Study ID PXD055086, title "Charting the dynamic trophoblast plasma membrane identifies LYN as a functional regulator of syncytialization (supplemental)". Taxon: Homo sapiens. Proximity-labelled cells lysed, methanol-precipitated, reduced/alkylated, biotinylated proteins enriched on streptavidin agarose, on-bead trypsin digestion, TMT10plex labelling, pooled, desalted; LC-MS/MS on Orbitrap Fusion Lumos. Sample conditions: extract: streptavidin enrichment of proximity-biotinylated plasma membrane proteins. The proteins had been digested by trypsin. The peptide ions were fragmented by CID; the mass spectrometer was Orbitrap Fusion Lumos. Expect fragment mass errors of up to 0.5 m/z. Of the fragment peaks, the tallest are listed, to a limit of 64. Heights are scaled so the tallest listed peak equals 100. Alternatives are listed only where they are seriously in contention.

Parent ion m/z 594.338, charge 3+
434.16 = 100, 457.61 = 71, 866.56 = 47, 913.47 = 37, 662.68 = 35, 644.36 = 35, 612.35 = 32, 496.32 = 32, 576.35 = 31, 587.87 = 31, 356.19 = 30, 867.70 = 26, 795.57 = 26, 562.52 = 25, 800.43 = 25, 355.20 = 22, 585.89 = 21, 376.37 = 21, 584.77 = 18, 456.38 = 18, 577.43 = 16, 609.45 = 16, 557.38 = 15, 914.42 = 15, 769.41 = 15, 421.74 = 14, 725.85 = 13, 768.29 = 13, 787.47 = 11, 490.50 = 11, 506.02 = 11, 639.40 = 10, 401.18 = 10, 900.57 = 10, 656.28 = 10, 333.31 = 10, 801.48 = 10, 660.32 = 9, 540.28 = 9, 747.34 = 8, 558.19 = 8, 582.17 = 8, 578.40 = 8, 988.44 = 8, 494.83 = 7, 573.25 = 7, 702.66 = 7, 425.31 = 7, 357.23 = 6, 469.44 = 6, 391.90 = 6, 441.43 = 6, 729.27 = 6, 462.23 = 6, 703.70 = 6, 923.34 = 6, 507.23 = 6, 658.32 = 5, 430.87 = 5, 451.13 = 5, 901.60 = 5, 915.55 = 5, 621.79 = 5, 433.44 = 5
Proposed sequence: (+229.16)-SLLDELLEVDHIR [good]
PTMs: a TMT 6/10/11-plex tag on the N-terminus
Cleavages seen: 8 of 12
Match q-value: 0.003
Protein match: Sterol O-acyltransferase 1 (SOAT1, P35610)
Residues: 127-139
Protein's organism: Homo sapiens
Annotation: 612.35 -> b9-H2O 2+ | 562.52 -> y9 2+ | 769.41 -> b5-H2O | 768.29 -> y6 | 787.47 -> b5 | 639.40 -> y5 | 900.57 -> b6 | 540.28 -> y4 | 747.34 -> b11 2+ | 425.31 -> y3 | 441.43 -> y7 2+ | 658.32 -> b4 | 901.60 -> b6 isotope